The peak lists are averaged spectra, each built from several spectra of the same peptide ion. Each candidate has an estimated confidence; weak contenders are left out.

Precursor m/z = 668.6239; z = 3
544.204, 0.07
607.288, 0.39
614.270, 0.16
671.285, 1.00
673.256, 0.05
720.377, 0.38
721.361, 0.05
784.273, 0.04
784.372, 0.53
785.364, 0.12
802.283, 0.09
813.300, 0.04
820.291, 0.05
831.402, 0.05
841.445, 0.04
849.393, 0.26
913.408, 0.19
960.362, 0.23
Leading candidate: EGIDM(ox)EEGTLEIGM(ox)EYR - 0.90
Modifications: oxidation on M5 and oxidation on M14
Bonds covered: 5 of 16
Order not fixed by the main ion series: E1-E7, G8-L10, M14-R17
Explained peaks: 544.204 -> b5-H2O; 607.288 -> y5-CH4SO; 614.270 -> y4; 671.285 -> y5; 673.256 -> b6-H2O; 720.377 -> y6-CH4SO; 784.372 -> y6; 785.364 -> y6 M+1; 802.283 -> b7-H2O; 820.291 -> b7; 913.408 -> y7; 960.362 -> b9-H2O

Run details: The biological material was derived from Zea mays. Fragmentation was carried out by CID.